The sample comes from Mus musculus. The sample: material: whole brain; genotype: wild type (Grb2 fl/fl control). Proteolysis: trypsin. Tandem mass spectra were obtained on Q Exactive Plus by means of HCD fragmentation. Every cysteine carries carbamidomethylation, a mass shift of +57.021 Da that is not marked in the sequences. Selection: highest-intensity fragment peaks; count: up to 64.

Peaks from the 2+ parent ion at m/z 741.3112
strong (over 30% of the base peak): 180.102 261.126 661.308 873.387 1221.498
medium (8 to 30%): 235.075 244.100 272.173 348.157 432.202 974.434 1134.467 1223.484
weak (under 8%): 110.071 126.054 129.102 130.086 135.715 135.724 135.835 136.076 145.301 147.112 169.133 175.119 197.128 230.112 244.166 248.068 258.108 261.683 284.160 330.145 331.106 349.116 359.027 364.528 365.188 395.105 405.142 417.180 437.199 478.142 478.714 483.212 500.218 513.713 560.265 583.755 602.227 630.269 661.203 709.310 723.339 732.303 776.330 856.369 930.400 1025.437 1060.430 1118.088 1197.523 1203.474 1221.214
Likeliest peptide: IM[Oxidation]SCTPDTQCPR
P(correct): 0.99
Chemical formula: C57H96N18O22S3; Explained intensity: 69%; Bonds covered: 10 of 11; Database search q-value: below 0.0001; Source protein: (E3-independent) E2 ubiquitin-conjugating enzyme UBE2O (Ube2o, Q6ZPJ3); Position in protein: 392-403; Organism: Mus musculus; Residues whose order the peaks leave open: I1-M2
Fragment annotation: y1 = 175.12, b2-CH4SO = 197.13, internal TQ = 230.11, internal M[Oxidation]S = 235.08, internal SC = 248.07, b2 = 261.13, y2 = 272.17, b3-CH4SO = 284.16, b3-H2O = 330.15, internal SCT-H2O = 331.11, b3 = 348.16, internal SCT = 349.12, internal M[Oxidation]SC = 395.11, y3 = 432.20, y7 2+ = 437.20, y8-H2O 2+ = 478.71, y4 = 560.27, internal PDTQC = 602.23, y5 = 661.31, p-CH4SO 2+ = 709.31, p-H2O 2+ = 732.30, y6 = 776.33, y7-NH3 = 856.37, y7 = 873.39, y8 = 974.43, y9 = 1134.47, y10 = 1221.50